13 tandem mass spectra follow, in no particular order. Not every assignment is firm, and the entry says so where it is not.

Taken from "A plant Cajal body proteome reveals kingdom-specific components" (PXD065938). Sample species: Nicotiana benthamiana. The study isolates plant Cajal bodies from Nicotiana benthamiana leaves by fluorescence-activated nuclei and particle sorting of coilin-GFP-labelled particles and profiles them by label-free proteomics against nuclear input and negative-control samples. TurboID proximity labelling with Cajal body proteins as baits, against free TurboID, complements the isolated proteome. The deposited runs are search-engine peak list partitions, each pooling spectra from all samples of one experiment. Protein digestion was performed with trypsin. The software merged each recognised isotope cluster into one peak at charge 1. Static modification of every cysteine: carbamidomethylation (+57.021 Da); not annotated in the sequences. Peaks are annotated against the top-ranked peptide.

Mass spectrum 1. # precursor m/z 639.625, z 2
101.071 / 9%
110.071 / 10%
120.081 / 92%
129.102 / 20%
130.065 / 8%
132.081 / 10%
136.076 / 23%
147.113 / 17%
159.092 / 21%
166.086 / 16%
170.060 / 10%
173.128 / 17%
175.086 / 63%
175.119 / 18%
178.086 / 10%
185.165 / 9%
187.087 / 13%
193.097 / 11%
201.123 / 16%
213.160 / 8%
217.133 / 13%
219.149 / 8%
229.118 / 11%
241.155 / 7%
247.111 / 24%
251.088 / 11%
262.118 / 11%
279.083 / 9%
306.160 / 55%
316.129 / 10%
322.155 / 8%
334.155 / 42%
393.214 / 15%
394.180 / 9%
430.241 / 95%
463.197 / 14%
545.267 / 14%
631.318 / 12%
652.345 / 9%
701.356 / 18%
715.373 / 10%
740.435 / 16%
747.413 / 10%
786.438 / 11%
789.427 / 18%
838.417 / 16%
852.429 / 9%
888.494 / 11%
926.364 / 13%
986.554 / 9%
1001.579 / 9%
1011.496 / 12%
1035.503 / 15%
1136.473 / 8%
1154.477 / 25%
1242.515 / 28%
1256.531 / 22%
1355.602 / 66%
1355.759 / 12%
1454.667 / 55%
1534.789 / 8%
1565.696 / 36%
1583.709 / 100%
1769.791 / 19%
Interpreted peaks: -
Best match: unassigned

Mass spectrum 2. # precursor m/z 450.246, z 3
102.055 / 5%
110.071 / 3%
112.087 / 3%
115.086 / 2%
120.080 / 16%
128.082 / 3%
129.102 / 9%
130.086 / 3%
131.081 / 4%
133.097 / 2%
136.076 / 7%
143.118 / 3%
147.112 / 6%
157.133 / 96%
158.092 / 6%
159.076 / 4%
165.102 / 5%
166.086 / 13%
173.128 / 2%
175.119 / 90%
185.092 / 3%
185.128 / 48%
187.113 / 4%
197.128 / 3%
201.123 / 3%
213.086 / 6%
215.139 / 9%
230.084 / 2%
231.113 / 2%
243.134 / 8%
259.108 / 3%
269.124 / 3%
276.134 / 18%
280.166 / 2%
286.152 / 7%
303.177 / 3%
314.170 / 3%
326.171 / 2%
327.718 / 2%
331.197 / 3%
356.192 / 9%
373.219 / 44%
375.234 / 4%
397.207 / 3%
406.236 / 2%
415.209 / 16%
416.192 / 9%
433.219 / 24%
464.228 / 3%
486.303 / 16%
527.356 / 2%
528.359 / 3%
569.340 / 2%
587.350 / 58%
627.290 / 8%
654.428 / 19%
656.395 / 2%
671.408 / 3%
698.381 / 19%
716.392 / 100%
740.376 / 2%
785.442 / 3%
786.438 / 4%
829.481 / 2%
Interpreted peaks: -
Best match: unknown

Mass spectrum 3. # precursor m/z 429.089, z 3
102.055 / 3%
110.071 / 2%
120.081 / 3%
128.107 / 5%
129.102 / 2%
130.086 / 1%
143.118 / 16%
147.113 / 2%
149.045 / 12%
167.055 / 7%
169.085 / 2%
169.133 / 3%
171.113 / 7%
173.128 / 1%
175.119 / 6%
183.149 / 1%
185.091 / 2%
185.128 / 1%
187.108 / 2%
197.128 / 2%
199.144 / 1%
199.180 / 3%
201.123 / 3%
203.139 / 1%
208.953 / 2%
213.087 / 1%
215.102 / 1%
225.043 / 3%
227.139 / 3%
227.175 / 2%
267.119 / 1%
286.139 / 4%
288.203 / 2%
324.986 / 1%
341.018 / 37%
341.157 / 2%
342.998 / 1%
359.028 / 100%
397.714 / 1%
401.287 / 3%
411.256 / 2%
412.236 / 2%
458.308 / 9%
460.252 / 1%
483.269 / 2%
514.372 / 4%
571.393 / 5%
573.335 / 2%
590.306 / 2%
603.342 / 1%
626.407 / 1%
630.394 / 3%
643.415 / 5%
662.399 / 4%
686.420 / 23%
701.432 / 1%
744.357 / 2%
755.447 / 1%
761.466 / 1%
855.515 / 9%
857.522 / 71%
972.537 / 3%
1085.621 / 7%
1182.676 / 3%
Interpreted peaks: -
Best match: no reliable match

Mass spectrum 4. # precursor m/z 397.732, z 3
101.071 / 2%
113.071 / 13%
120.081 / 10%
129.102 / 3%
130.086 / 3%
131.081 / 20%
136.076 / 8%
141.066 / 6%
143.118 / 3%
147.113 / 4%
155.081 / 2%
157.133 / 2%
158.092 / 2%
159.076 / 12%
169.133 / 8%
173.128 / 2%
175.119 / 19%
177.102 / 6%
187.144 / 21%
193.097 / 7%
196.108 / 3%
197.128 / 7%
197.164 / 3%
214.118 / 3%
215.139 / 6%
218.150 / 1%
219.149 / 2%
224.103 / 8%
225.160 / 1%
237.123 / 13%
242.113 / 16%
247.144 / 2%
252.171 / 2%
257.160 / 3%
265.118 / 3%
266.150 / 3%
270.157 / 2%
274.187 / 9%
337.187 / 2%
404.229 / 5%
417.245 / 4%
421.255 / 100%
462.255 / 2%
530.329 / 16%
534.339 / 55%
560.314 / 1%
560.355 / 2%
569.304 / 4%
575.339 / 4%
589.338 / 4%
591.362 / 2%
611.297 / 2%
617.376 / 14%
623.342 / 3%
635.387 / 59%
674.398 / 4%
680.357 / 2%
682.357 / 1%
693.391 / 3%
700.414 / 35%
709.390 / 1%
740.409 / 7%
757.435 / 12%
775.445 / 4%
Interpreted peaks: -
Best match: unassigned

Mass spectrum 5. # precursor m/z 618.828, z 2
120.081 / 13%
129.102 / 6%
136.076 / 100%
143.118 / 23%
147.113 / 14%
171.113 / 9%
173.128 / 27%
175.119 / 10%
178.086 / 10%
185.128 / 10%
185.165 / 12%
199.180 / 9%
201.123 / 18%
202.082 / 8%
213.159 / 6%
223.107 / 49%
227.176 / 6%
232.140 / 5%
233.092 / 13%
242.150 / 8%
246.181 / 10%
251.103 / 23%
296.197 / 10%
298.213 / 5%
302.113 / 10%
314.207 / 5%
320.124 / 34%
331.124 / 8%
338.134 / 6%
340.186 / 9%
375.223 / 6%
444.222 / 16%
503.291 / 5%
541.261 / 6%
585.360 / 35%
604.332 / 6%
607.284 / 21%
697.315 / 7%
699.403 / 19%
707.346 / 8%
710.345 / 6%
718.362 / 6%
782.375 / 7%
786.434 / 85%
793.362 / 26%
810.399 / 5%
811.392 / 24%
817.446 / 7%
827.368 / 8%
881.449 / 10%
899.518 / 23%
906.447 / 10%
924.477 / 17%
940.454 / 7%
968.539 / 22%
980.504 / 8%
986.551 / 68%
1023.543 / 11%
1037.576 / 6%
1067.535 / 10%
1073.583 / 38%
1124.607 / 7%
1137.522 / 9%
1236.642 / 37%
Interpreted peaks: -
Best match: no confident match

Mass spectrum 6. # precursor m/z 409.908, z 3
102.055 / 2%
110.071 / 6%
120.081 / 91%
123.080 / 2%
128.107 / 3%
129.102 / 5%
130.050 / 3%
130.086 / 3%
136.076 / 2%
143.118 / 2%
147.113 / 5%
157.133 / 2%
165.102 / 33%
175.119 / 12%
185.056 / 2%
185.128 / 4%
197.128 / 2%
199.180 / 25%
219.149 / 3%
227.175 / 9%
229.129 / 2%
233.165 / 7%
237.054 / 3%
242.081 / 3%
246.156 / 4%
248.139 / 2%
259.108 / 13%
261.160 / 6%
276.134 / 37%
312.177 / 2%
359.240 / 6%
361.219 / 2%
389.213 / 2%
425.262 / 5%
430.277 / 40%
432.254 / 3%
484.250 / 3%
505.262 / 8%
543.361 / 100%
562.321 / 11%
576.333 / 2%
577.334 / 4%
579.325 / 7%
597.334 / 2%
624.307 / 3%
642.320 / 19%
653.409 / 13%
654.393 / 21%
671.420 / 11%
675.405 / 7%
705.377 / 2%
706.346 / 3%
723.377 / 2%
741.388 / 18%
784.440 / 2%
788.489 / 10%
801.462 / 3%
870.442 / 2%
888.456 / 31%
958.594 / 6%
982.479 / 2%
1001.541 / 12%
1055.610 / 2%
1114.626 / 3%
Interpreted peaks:
| m/z | ion |
|---|---|
| 102.055 | imm E |
| 110.071 | imm H |
| 120.081 | imm F |
| 129.102 | y1-H2O+ |
| 130.086 | y1-NH3+ |
| 147.113 | y1+ |
| 199.180 | a2+ |
| 227.175 | b2+ |
| 505.262 | y4+ |
| 624.307 | y5-H2O+ |
| 642.320 | y5+ |
| 723.377 | y6-H2O+ |
| 741.388 | y6+ |
| 870.442 | y7-H2O+ |
| 888.456 | y7+ |
| 1001.541 | y8+ |
| 1114.626 | y9+ |
Best match: ILIFVHTQEK
Assignment confidence: 99%
Runners-up: none
Modified residues: none | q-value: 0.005 | Stretches of unproven order: T7-E9

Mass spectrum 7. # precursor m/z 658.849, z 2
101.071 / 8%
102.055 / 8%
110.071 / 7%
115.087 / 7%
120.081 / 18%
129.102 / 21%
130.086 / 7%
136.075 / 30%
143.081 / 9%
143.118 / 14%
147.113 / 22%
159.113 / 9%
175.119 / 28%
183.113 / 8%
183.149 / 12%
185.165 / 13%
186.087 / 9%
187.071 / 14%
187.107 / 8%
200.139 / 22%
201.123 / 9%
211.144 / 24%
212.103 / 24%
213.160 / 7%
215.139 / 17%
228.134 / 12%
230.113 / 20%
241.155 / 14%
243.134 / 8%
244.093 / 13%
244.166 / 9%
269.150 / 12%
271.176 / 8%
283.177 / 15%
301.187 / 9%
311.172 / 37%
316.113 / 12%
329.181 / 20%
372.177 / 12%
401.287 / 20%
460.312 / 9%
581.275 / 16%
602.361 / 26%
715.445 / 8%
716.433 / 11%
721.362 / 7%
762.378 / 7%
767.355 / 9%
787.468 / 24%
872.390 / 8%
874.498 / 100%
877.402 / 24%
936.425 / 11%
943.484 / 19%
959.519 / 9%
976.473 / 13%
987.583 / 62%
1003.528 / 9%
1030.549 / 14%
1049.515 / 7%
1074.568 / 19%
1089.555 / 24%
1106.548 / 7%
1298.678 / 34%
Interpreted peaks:
| m/z | ion |
|---|---|
| 101.071 | a1+ |
| 102.055 | imm E |
| 120.081 | imm F |
| 129.102 | y1-H2O+ |
| 130.086 | y1-NH3+ |
| 147.113 | y1+ |
| 200.139 | a2+ |
| 228.134 | b2+ |
| 244.166 | y2+ |
| 762.378 | y6+ |
| 877.402 | y7+ |
| 976.473 | y8+ |
| 1089.555 | y9+ |
Best match: QVLVDFQENPK
Assignment confidence: 80%
Runners-up: none

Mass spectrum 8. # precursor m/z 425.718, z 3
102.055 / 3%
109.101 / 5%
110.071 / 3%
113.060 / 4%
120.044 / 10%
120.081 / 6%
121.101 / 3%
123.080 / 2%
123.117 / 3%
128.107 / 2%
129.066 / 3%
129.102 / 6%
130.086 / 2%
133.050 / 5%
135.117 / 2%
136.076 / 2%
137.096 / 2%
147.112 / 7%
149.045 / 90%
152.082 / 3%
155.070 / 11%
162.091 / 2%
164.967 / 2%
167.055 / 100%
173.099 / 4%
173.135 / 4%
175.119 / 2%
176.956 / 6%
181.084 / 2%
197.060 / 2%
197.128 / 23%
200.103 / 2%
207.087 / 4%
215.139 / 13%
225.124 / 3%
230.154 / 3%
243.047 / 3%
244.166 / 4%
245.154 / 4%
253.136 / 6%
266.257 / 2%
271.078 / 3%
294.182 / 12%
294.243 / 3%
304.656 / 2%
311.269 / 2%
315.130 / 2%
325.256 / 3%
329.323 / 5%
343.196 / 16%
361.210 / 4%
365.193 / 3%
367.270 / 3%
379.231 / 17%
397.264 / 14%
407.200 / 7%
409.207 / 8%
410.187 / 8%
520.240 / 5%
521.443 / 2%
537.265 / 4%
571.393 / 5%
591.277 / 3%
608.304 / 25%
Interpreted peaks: -
Best match: none found

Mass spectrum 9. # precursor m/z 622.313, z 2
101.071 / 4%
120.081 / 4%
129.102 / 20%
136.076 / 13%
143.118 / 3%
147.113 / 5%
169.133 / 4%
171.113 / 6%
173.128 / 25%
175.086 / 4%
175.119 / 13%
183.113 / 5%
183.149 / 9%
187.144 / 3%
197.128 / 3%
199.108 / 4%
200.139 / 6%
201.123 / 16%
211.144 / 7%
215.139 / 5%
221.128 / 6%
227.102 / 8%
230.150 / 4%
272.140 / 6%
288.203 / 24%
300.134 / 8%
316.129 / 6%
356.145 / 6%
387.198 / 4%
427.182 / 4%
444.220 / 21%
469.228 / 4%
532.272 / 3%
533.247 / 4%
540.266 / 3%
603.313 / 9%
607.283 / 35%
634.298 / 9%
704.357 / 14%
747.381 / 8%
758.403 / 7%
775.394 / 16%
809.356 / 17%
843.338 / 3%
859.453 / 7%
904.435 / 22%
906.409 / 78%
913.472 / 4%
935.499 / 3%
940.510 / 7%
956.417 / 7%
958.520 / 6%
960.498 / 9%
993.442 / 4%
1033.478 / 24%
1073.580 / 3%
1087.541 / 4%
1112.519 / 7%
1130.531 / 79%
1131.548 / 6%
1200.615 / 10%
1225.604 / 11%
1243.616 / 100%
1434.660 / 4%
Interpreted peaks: -
Best match: no reliable match

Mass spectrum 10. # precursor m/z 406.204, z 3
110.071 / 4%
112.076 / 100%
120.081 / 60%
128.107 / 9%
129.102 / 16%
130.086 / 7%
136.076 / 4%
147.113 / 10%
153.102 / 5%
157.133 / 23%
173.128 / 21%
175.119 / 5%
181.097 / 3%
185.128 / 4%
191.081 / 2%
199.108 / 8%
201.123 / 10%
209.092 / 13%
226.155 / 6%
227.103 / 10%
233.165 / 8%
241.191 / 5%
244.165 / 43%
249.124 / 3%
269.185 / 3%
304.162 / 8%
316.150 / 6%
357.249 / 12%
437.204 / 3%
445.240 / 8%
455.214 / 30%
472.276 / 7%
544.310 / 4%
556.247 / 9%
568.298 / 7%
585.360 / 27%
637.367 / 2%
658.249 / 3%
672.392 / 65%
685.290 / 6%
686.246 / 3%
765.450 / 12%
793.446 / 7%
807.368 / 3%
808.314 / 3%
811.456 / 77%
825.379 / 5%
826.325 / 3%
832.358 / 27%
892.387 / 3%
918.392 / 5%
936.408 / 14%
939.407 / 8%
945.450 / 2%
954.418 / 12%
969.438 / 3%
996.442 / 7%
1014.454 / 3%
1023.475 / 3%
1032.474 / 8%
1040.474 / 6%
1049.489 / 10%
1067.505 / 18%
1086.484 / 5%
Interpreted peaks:
| m/z | ion |
|---|---|
| 110.071 | imm H |
| 120.081 | imm F |
| 157.133 | a2+ |
| 175.119 | y1+ |
| 185.128 | b2+ |
| 244.165 | a3+ |
| 304.162 | y2+ |
| 556.247 | y4+ |
| 685.290 | y5+ |
| 832.358 | y6+ |
| 945.450 | y7+ |
| 1032.474 | y8+ |
Best match: AISIFEHDER
Assignment confidence: 95%
Runners-up: none
Modified residues: none | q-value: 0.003 | Stretches of unproven order: A1-I2, H7-D8

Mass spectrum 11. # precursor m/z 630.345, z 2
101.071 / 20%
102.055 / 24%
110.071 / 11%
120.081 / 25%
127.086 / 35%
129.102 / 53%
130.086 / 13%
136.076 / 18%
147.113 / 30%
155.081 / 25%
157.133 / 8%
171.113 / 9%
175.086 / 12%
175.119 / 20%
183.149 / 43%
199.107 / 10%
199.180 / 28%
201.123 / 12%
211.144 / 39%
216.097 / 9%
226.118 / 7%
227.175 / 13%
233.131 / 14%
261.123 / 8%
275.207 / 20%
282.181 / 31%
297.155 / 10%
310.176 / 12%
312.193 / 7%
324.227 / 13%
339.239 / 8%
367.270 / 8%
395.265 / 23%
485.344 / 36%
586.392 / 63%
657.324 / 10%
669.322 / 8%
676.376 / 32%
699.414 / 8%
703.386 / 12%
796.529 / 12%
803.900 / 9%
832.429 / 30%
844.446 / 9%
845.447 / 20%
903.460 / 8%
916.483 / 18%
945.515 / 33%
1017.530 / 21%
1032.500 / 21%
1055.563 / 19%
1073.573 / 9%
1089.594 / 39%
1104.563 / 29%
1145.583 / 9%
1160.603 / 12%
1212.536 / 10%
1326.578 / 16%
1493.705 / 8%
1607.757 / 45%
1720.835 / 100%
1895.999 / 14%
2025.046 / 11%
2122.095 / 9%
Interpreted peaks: -
Best match: unidentified

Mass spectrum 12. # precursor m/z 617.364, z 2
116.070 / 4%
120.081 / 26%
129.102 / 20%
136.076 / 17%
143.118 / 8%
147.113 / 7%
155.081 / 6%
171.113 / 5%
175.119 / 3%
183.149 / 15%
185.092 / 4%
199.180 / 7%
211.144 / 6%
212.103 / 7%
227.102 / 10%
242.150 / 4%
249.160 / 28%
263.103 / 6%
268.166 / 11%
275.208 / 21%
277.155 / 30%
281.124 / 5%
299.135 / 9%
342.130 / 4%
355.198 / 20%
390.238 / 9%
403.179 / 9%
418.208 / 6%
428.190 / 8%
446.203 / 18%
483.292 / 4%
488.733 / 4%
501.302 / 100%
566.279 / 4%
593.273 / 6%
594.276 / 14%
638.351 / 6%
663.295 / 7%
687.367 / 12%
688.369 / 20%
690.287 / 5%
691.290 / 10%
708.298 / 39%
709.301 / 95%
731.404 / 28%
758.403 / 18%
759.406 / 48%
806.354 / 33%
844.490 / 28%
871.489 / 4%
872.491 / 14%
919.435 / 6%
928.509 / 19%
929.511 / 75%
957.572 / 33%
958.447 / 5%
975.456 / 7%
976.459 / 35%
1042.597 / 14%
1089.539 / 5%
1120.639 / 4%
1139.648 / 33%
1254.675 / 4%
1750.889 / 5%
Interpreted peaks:
| m/z | ion |
|---|---|
| 136.076 | imm Y |
| 175.119 | y1+ |
| 249.160 | a2+ |
| 277.155 | b2+ |
| 390.238 | b3+ |
| 731.404 | y7+ |
| 844.490 | y8+ |
| 957.572 | y9+ |
| 1120.639 | y10+ |
Best match: LYLIDLGLASR
Assignment confidence: 75%
Runners-up: none

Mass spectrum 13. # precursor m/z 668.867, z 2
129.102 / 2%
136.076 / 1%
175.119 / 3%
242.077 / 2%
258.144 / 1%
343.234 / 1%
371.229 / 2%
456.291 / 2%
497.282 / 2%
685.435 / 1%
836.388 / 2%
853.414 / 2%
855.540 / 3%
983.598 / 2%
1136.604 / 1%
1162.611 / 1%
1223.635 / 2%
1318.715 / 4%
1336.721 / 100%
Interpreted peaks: -
Best match: unassigned